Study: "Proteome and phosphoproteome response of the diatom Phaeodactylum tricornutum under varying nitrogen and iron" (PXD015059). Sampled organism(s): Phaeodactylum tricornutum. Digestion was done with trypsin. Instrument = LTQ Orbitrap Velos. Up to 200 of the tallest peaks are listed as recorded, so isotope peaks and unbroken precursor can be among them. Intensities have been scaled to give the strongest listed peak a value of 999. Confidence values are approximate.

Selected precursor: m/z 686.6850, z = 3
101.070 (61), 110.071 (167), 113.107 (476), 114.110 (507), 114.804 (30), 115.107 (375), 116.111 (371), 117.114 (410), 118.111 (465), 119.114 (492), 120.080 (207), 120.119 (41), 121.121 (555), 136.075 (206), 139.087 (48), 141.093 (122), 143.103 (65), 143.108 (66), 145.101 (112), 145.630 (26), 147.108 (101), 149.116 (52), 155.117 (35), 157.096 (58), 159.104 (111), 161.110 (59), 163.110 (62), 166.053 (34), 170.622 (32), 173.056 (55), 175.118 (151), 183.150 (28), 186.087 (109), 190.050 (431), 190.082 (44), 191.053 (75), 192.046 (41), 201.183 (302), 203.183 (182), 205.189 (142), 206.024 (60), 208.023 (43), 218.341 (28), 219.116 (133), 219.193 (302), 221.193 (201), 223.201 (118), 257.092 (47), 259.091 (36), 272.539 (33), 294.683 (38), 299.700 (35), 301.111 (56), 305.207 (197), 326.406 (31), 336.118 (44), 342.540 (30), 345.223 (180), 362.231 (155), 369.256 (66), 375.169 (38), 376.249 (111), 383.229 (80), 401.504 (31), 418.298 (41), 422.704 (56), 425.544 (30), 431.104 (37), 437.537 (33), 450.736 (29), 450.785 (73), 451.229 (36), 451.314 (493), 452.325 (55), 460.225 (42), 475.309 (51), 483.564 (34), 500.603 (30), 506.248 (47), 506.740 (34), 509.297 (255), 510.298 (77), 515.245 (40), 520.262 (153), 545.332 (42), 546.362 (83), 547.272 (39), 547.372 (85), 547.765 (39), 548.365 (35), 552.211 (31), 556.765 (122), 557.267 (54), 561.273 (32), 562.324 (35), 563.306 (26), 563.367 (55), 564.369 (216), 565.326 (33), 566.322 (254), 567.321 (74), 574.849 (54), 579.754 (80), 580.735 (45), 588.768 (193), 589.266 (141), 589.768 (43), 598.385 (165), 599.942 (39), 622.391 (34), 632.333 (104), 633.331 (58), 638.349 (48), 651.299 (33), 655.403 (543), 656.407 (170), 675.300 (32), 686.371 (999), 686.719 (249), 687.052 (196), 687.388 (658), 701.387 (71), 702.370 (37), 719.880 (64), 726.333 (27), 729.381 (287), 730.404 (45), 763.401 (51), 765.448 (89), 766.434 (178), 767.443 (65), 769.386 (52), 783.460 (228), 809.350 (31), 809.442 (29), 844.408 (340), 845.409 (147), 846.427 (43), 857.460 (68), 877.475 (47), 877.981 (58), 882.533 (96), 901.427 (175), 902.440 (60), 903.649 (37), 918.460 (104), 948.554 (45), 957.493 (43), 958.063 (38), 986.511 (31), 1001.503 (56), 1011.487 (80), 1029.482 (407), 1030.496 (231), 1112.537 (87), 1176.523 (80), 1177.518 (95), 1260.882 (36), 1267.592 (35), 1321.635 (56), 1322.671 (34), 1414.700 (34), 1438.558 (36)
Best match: [iTRAQ8plex]-GFGYDGQM[Oxidation]VQGFK[iTRAQ8plex], probability 0.99
Modified residues: an iTRAQ 8-plex tag on the N-terminus, oxidation on M8 and an iTRAQ 8-plex tag on K13
Explained intensity: 43%
Bonds covered: 12 of 12
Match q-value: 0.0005
Organism: Phaeodactylum tricornutum
Observed mass: 2057.033 Da
Residues the ladder does not order: none
Interpreted peaks:
y1: 451.314
y2: 598.385
y3: 655.403
y4: 783.460
y5: 882.533
b1: 362.231
b2: 509.297
b3: 566.322
b4: 729.381
b5: 844.408
b6: 901.427
b7: 1029.482
b8: 1176.523
y4-H2O: 765.448
y4-NH3: 766.434
a4: 701.387
internal DGQ: 301.111
internal GYD: 336.118
internal QM[Oxidation]V: 375.169
imm(Q): 101.070
imm(Y): 136.075
reporter: 113.107
reporter: 114.110
reporter: 115.107
reporter: 116.111
reporter: 117.114
reporter: 118.111
reporter: 119.114
reporter: 120.119
reporter: 121.121
b2 isotope: 510.298
b3 isotope: 567.321
y3 isotope: 656.407
y4-NH3 isotope: 767.443
b5 isotope: 845.409
b8 isotope: 1177.518